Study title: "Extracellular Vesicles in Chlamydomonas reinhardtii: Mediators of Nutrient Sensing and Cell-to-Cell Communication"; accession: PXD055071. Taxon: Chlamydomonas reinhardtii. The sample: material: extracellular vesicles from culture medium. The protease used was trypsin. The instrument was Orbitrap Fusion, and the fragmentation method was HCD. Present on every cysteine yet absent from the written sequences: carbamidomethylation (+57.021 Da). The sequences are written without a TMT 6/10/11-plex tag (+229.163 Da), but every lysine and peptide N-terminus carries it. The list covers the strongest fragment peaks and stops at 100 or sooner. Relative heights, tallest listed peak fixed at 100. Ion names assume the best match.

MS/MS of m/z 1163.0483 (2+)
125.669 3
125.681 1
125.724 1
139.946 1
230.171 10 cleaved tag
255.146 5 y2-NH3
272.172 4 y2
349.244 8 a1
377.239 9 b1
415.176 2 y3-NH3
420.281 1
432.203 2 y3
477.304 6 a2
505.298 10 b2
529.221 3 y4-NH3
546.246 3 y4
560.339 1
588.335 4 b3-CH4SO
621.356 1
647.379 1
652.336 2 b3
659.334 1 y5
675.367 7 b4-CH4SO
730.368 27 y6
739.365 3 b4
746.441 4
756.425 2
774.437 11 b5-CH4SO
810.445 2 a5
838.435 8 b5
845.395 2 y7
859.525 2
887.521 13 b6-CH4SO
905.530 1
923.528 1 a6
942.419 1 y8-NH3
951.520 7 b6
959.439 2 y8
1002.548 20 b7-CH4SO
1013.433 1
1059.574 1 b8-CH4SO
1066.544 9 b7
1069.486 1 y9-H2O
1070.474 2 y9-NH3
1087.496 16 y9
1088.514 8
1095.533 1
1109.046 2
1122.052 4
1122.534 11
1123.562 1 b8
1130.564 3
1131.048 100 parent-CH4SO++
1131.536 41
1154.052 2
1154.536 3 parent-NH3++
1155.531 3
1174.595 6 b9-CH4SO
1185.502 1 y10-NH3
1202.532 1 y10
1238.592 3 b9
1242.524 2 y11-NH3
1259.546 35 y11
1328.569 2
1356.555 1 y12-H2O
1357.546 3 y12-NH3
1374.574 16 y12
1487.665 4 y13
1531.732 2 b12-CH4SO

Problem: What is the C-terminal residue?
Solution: The residue is arginine (R).

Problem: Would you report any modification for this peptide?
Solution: Yep: oxidation on M3 and deamidation on N7.

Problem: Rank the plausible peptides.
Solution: {"FQM[Oxidation]SVIN[Deamidated]GDQNDAINCPR": "confident"}

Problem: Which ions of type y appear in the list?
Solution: y2, y3, y4, y5, y6, y7, y8, y9, y10, y11, y12 and y13.